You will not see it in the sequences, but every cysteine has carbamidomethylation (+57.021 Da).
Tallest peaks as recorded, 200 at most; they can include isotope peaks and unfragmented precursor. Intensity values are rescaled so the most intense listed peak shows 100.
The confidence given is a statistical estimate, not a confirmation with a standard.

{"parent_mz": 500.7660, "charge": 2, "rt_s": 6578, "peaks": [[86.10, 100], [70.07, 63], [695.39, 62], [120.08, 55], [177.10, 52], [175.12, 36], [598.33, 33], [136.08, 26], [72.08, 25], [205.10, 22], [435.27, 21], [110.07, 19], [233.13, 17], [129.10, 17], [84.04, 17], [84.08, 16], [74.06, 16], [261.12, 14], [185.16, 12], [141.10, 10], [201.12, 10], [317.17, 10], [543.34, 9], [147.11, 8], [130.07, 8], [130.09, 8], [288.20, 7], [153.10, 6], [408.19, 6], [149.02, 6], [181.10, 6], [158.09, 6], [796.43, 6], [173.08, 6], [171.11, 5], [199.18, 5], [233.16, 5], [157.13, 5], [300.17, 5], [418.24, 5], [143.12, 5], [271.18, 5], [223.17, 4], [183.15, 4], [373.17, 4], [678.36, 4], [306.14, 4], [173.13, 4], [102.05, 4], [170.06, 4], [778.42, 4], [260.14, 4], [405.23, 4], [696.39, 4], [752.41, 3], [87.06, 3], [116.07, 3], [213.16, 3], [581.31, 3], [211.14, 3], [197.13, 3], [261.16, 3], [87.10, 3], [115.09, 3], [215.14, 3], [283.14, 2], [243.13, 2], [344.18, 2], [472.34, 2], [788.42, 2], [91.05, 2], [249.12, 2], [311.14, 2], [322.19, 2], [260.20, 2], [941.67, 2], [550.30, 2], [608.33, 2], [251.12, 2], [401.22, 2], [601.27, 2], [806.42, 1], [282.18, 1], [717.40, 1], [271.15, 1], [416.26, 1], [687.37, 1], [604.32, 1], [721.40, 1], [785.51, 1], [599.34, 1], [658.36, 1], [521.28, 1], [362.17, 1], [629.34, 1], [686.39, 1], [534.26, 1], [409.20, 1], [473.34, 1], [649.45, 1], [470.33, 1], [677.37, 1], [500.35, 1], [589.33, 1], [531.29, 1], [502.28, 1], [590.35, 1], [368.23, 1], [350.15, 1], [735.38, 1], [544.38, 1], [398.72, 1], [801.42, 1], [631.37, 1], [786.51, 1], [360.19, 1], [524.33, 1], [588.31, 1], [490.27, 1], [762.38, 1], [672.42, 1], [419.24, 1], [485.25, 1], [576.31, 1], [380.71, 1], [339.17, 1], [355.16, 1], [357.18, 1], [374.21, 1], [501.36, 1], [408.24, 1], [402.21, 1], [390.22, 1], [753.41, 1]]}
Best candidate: GFTPYFLR
Probability correct: 0.99
Next best: none
Monoisotopic mass: 999.5178 Da | Error: -0.4 ppm | Source protein: Mitochondrial 2-oxoglutarate/malate carrier protein (G4V6B1) | Species: Schistosoma mansoni | Neutral mass: 999.517 Da | Residues the ladder does not order: G1-F2
Peaks accounted for:
P immonium	70.07
T immonium	74.06
L/I immonium	86.10
L/I immonium 13C	87.10
F immonium	120.08
Y immonium	136.08
y1-NH3	158.09
y1	175.12
a2	177.10
b2	205.10
PY-CO internal	233.13
FL-CO internal	233.16
FT internal	249.12
PY internal	261.12
FL internal	261.16
y2-NH3	271.18
YF-CO internal	283.14
y2	288.20
b3	306.14
YF internal	311.14
TPY internal	362.17
y6(2+)	398.72
PYF internal	408.19
PYF internal 13C	409.20
y3-NH3	418.24
y3	435.27
y4-NH3	581.31
y4	598.33
y4 13C	599.34
y5-NH3	678.36
y5	695.39
y5 13C	696.39
y6-H2O	778.42
y6	796.43

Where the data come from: Source species: Schistosoma mansoni. Recorded for this sample: material: male posterior third (back end); time: adult, 45 days after mouse infection; sex: male. Proteins were subjected to digestion with trypsin.